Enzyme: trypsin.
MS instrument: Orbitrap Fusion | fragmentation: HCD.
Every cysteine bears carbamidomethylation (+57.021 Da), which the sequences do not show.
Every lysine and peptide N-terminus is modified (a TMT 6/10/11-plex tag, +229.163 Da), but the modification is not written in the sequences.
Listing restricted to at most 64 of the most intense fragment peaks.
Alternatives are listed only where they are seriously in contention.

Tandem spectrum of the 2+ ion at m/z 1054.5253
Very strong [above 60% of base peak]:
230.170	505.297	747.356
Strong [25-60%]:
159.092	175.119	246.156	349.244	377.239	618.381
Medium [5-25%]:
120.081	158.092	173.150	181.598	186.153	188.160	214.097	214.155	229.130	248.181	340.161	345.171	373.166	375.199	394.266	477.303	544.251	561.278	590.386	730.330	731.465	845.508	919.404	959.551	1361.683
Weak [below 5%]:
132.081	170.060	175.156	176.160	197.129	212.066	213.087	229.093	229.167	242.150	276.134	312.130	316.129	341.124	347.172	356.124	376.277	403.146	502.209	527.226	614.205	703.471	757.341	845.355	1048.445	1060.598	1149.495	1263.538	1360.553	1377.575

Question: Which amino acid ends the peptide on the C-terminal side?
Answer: That is arginine (R).

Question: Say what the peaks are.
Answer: {"y1": 175.119, "y2": 246.156, "y3": 375.199, "y4": 561.278, "y5": 747.356, "y7": 919.404, "y8": 1048.445, "y9": 1149.495, "y10": 1263.538, "y11": 1377.575, "b1": 377.239, "b2": 505.297, "b3": 618.381, "b4": 731.465, "b5": 845.508, "b6": 959.551, "b7": 1060.598, "b10": 1361.683, "y1-NH3": 158.092, "y2-NH3": 229.130, "y4-NH3": 544.251, "y5-NH3": 730.330, "y6-NH3": 845.355, "y11-NH3": 1360.553, "a1": 349.244, "a2": 477.303, "a3": 590.386, "a4": 703.471, "internal-QI-CO": 214.155, "internal-NN": 229.093, "internal-QI": 242.150, "internal-WE": 316.129, "internal-WW-CO": 345.171, "internal-WW": 373.166, "internal-TEGD": 403.146, "internal-WWE": 502.209, "imm F": 120.081, "imm W": 159.092, "intact tag": 230.170}

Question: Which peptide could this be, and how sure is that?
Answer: FQIINNTEGDWWEAR
Certainty: 0.99
Could also be: none

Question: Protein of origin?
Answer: Tyrosine-protein kinase Yes (Yes1, F1LM93), residues 116 to 130.